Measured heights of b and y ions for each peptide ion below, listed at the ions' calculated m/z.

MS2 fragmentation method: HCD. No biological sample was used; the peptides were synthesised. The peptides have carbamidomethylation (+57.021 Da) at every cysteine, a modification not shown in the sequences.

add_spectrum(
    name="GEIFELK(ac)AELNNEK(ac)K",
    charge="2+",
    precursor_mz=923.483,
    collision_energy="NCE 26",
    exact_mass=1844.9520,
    data=[(147.113, 90, "y1"), (187.071, 70, "b2"), (300.155, 290, "b3"), (317.218, 160, "y2"), (446.261, 50, "y3"), (447.224, 90, "b4"), (560.304, 230, "y4"), (576.266, 200, "b5"), (579.312, 30, "y9²⁺"), (635.854, 70, "y10²⁺"), (674.347, 290, "y5"), (689.350, 190, "b6"), (773.909, 100, "y12²⁺"), (787.431, 310, "y6"), (830.451, 20, "y13²⁺"), (859.456, 190, "b7"), (916.473, 460, "y7"), (930.493, 120, "b8"), (987.511, 1000, "y8"), (1059.536, 110, "b9"), (1157.616, 670, "y9"), (1172.620, 30, "b10"), (1270.700, 380, "y10"), (1286.663, 20, "b11"), (1399.743, 260, "y11"), (1400.706, 70, "b12"), (1529.748, 30, "b13"), (1546.811, 110, "y12"), (1699.854, 10, "b14")]
)

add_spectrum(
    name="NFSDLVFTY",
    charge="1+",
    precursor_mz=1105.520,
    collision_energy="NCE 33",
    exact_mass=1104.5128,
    data=[(182.081, 30, "y1"), (262.119, 860, "b2"), (283.129, 140, "y2"), (349.151, 120, "b3"), (430.197, 140, "y3"), (464.178, 1000, "b4"), (529.266, 60, "y4"), (577.262, 460, "b5"), (676.330, 190, "b6"), (823.398, 30, "b7"), (924.446, 10, "b8")]
)

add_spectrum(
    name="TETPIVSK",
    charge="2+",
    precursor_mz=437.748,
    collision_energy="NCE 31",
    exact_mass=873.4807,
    data=[(147.113, 130, "y1"), (231.098, 1000, "b2"), (234.145, 400, "y2"), (272.179, 190, "y5²⁺"), (322.703, 40, "y6²⁺"), (332.145, 90, "b3"), (333.213, 530, "y3"), (446.297, 140, "y4"), (543.350, 730, "y5"), (644.398, 690, "y6"), (773.440, 70, "y7")]
)

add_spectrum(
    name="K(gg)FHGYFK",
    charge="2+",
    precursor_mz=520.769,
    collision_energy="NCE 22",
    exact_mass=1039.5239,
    data=[(147.113, 520, "y1"), (294.181, 340, "y2"), (390.214, 510, "b2"), (447.716, 190, "b6²⁺"), (457.245, 140, "y3"), (514.266, 620, "y4"), (527.273, 470, "b3"), (584.294, 90, "b4"), (651.325, 1000, "y5"), (747.357, 350, "b5"), (798.393, 170, "y6"), (894.426, 870, "b6")]
)

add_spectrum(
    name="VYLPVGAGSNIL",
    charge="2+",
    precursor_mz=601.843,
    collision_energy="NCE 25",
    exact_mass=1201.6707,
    data=[(132.102, 388, "y1"), (245.186, 235, "y2"), (263.139, 1000, "b2"), (376.223, 357, "b3"), (503.282, 143, "y5"), (572.344, 204, "b5"), (631.341, 204, "y7"), (700.403, 367, "b7"), (757.424, 143, "b8"), (827.462, 704, "y9"), (844.456, 143, "b9"), (958.499, 755, "b10"), (1071.583, 255, "b11")]
)